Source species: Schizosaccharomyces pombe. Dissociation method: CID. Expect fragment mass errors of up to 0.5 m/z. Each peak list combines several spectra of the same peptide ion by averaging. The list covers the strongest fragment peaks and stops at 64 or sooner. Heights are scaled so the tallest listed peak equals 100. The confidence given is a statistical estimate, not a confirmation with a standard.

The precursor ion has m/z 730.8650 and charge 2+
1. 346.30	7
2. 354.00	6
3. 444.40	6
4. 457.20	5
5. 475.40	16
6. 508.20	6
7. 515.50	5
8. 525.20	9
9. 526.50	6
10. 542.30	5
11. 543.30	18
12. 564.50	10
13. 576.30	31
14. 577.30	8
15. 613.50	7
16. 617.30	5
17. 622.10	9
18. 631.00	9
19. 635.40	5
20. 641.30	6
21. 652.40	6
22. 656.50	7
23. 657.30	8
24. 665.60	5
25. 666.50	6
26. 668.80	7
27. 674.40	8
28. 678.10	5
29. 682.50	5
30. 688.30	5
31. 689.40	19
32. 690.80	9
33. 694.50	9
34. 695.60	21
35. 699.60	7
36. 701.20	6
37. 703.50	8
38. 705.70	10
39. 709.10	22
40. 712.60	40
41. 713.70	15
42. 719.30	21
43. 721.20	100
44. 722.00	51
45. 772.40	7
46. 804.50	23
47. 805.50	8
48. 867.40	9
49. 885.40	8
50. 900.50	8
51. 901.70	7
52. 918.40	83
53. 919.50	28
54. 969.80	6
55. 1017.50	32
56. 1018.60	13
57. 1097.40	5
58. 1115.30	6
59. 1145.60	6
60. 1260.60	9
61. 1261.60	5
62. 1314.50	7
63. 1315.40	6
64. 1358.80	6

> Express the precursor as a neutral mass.
Result 1459.715 Da; calc: (m/z − 1.00728) × 2.

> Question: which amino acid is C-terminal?
Lysine, written K.

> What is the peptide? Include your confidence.
LSDQVNDLTEQAK - almost certain

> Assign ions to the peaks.
346.30 [y3] | 475.40 [y4] | 576.30 [y5] | 689.40 [y6] | 804.50 [y7] | 918.40 [y8] | 1017.50 [y9] | 1145.60 [y10] | 1260.60 [y11] | 631.00 [y11^2+] | 674.40 [y12^2+] | 543.30 [b5] | 657.30 [b6] | 772.40 [b7] | 885.40 [b8] | 1314.50 [b12] | 457.20 [y4-18] | 900.50 [y8-18] | 564.50 [y10-18^2+] | 525.20 [b5-18] | 867.40 [b8-18] | 577.30 [y5 M+1] | 805.50 [y7 M+1] | 919.50 [y8 M+1] | 1018.60 [y9 M+1] | 1261.60 [y11 M+1] | 1315.40 [b12 M+1]

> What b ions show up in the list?
b5, b6, b7, b8 and b12.